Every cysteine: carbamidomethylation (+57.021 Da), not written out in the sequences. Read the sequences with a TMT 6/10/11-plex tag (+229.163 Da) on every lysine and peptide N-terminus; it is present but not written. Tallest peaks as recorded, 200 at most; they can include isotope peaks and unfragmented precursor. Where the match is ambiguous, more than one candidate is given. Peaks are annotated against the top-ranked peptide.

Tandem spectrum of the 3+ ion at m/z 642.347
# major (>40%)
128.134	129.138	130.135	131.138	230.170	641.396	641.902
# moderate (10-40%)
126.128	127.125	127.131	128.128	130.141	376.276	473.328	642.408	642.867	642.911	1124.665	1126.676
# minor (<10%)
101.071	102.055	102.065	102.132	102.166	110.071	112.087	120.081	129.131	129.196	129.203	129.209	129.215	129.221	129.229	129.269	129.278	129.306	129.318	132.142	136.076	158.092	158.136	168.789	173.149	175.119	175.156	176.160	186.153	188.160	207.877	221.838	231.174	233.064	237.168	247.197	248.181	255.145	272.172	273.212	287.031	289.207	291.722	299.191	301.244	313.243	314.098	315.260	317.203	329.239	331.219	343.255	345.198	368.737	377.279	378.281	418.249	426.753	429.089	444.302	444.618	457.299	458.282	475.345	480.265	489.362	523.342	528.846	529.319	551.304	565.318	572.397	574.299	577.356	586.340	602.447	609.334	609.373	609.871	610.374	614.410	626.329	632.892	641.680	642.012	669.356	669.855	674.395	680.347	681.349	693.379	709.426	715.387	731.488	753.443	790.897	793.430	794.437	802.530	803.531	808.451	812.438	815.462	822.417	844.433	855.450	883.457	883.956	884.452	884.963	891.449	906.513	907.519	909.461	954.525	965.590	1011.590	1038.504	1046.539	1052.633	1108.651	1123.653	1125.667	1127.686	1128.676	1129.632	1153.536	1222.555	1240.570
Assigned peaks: 376.28 y1 +K, 473.33 y2 +P, 237.17 y2^2+, 572.40 y3 +V, 317.20 b1 +S, 418.25 b2 +T, 565.32 b3 +F, 693.38 b4 +Q, 822.42 b5 +E, 909.46 b6 +S, 1038.50 b7 +E, 891.45 b6-18, 1222.56 b9-18, 289.21 a1, 101.07 imm. Q, 102.06 imm. E, 120.08 imm. F, 230.17 intact tag, 126.13 reporter, 127.13 reporter, 127.13 reporter, 128.13 reporter, 128.13 reporter, 129.13 reporter, 129.14 reporter, 130.14 reporter, 130.14 reporter, 131.14 reporter, 132.14 reporter 13C, 231.17 intact tag 13C, 377.28 y1 13C
Call: STFQESEDSIVPK
How sure: secure, 99%
Runners-up: none
Source protein: A-kinase anchor protein SPHKAP (Sphkap, P0C6C0); Residues whose order the peaks leave open: D8-I10

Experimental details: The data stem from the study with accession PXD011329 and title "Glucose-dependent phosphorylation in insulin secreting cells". Organism: Rattus norvegicus. Conditions of this sample: strain: INS-1E; material: cell lysate; medium: Krebs-Ringer bicarbonate HEPES buffer; multiplexed conditions: high glucose 16.7 mM and low glucose 2.5 mM at 5, 30 and 60 min. The digesting enzyme was trypsin. Analysis was carried out on LTQ Orbitrap Elite.